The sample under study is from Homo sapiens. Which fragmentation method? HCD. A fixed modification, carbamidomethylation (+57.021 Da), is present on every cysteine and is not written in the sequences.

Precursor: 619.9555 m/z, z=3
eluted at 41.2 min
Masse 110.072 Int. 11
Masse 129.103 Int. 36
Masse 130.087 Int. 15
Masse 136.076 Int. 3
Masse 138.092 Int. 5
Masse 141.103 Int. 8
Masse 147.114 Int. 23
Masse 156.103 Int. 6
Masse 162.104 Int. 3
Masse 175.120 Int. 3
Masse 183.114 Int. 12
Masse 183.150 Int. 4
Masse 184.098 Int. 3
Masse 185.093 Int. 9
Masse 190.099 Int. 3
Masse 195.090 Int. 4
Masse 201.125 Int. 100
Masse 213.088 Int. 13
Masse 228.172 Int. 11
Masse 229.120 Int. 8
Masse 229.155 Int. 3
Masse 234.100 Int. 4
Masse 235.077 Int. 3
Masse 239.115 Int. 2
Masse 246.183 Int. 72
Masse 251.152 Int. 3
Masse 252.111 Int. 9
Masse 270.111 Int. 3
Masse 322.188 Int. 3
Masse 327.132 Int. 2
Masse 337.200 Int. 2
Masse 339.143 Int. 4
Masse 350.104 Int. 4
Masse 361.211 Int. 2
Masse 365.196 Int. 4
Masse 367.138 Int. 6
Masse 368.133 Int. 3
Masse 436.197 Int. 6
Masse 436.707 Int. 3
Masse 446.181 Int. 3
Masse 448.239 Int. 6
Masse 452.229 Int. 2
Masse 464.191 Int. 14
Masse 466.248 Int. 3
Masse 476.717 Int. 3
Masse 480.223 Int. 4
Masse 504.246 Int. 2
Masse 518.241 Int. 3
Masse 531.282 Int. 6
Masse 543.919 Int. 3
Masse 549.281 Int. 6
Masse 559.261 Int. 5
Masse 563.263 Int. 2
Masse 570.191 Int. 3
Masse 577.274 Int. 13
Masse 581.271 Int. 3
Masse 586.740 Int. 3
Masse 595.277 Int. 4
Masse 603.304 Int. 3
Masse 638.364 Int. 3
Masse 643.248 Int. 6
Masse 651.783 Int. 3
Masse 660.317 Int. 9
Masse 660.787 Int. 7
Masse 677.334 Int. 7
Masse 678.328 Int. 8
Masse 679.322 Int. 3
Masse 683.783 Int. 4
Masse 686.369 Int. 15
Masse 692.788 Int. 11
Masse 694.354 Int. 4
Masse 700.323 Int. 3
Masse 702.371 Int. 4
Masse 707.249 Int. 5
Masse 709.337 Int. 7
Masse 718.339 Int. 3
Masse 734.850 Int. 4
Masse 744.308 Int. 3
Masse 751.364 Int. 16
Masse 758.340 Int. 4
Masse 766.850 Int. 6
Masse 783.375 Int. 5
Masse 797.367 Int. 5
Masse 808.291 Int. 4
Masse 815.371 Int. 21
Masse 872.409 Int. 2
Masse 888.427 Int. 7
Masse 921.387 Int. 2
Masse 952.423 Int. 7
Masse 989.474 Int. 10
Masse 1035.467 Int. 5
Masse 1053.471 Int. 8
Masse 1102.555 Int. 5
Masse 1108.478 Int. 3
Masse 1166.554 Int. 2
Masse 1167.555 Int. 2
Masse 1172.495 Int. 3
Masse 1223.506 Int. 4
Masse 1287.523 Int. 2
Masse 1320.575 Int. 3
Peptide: DLPDGGHLTHGYM(+15.99)SDVK (high)
Precursor error: +4.5 ppm
Matched intensity: 69%
Cleavages seen: 13 of 16
Protein's organism: Homo sapiens
Measured neutral mass: 1856.845 Da
Stretches of unproven order: D1-L2, G5-H7
Peaks accounted for: {"201.125": "a2", "246.183": "y2", "129.103": "y1-H2O", "147.114": "y1", "815.371": "y7", "751.364": "y7-CH4SO", "130.087": "y1-NH3", "464.191": "int PDGGH", "213.088": "int PD", "577.274": "y5-H2O", "228.172": "y2-H2O", "110.072": "imm(H)", "989.474": "y9-CH4SO", "185.093": "int PD-CO", "252.111": "int GGH", "1053.471": "y9", "229.120": "b2", "888.427": "b9-H2O", "952.423": "y8", "677.334": "y13-CH4SO^2", "709.337": "y13^2", "766.850": "y14^2", "367.138": "int DGGH", "448.239": "y4", "531.282": "y5-CH4SO", "797.367": "y7-H2O", "1035.467": "y9-H2O", "1102.555": "y10-CH4SO", "350.104": "int M(+15.99)SD", "365.196": "int GGHL", "595.277": "y5", "734.850": "y14-CH4SO^2", "758.340": "y6", "195.090": "int GH", "543.919": "y15^3", "700.323": "y13-H2O^2", "229.155": "y2-NH3", "251.152": "int HL", "518.241": "y9-H2O^2", "235.077": "int M(+15.99)S", "476.717": "y8^2", "136.076": "imm(Y)", "270.111": "int PDG", "239.115": "int TH", "361.211": "y3", "1167.555": "y10 isotope", "327.132": "int PDGG", "1166.554": "y10"}